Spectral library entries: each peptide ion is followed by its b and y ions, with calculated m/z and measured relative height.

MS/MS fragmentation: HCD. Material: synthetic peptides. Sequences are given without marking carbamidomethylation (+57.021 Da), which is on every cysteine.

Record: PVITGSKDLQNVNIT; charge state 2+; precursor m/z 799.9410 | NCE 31
#1 197.128;100 [b2]
#2 683.870;42 [b13(2+)]
#3 310.213;41 [b3]
#4 626.848;33 [b12(2+)]
#5 577.314;31 [b11(2+)]
#6 740.412;24 [b14(2+)]
#7 1039.578;21 [b10]
#8 1153.621;18 [b11]
#9 411.260;17 [b4]
#10 1252.690;16 [b12]
#11 120.066;12 [y1]
#12 233.150;12 [y2]
#13 1366.733;12 [b13]
#14 911.520;11 [b9]
#15 520.293;9 [b10(2+)]
#16 555.314;9 [b6]
#17 798.436;9 [b8]
#18 1289.670;8 [y12]
#19 347.193;7 [y3]
#20 683.409;6 [b7]
#21 1402.754;5 [y13]
#22 468.282;4 [b5]
#23 1188.622;4 [y11]

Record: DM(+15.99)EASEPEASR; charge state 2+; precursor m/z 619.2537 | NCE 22
#1 559.283;100 [y5]
#2 775.358;73 [y7]
#3 463.149;57 [b4]
#4 263.070;53 [b2]
#5 975.438;44 [y9]
#6 392.112;40 [b3]
#7 846.395;37 [y8]
#8 688.326;27 [y6]
#9 679.224;24 [b6]
#10 550.181;14 [b5]
#11 262.151;8 [y2]
#12 561.740;7 [y10(2+)]
#13 333.188;6 [y3]
#14 175.119;3 [y1]
#15 462.231;2 [y4]
#16 905.319;2 [b8]
#17 488.223;1 [y9(2+)]
#18 1063.388;1 [b10]

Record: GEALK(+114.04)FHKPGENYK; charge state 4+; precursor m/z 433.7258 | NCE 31
#1 707.336;100 [y6]
#2 187.071;46 [b2]
#3 681.352;45 [y10(2+)]
#4 354.172;29 [y6(2+)]
#5 560.283;29 [y9(2+)]
#6 515.944;25 [y12(3+)]
#7 486.749;15 [y8(2+)]
#8 835.431;14 [y7]
#9 418.219;12 [y7(2+)]
#10 737.894;12 [y11(2+)]
#11 492.265;11 [y11(3+)]
#12 147.113;10 [y1]
#13 610.283;10 [y5]
#14 258.108;8 [b3]
#15 310.176;6 [y2]
#16 424.219;6 [y3]
#17 454.570;5 [y10(3+)]
#18 972.490;5 [y8]
#19 324.835;2 [y8(3+)]
#20 561.806;2 [b9(2+)]
#21 1119.558;2 [y9]
#22 371.193;1 [b4]
#23 373.858;1 [y9(3+)]

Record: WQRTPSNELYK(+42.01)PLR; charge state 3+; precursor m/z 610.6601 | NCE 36
#1 718.425;100 [y5]
#2 385.256;53 [y3]
#3 555.361;40 [y4]
#4 831.509;31 [y6]
#5 999.464;28 [b8]
#6 175.119;18 [y1]
#7 870.422;15 [b7]
#8 822.447;11 [y13(2+)]
#9 758.418;9 [y12(2+)]
#10 960.551;9 [y7]
#11 756.379;7 [b6]
#12 500.236;6 [b8(2+)]
#13 572.294;6 [b4]
#14 471.246;5 [b3]
#15 1112.548;5 [b9]
#16 1275.612;4 [b10]
#17 278.184;3 [y4(2+)]
#18 288.203;3 [y2]
#19 359.716;3 [y5(2+)]
#20 435.714;3 [b7(2+)]
#21 1074.594;3 [y8]
#22 1258.679;3 [y10]
#23 193.132;2 [y3(2+)]
#24 315.145;2 [b2]
#25 378.693;1 [b6(2+)]
#26 1161.626;1 [y9]

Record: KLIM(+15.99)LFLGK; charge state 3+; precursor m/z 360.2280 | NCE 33
#1 204.134;100 [y2]
#2 317.218;56 [y3]
#3 355.270;50 [b3]
#4 147.113;32 [y1]
#5 464.287;23 [y4]
#6 502.306;18 [b4]
#7 615.390;11 [b5]
#8 242.186;6 [b2]
#9 577.371;6 [y5]
#10 251.657;5 [b4(2+)]

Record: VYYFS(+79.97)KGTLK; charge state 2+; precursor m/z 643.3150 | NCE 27
#1 263.139;100 [b2]
#2 512.249;68 [y8(2+)]
#3 593.781;68 [y9(2+)]
#4 1023.491;66 [y8]
#5 147.113;39 [y1]
#6 260.197;19 [y2]
#7 713.359;19 [y6]
#8 860.428;18 [y7]
#9 546.361;17 [y5]
#10 426.202;16 [b3]
#11 418.266;15 [y4]
#12 1186.554;8 [y9]
#13 361.245;7 [y3]
#14 430.717;4 [y7(2+)]
#15 1026.433;4 [b8]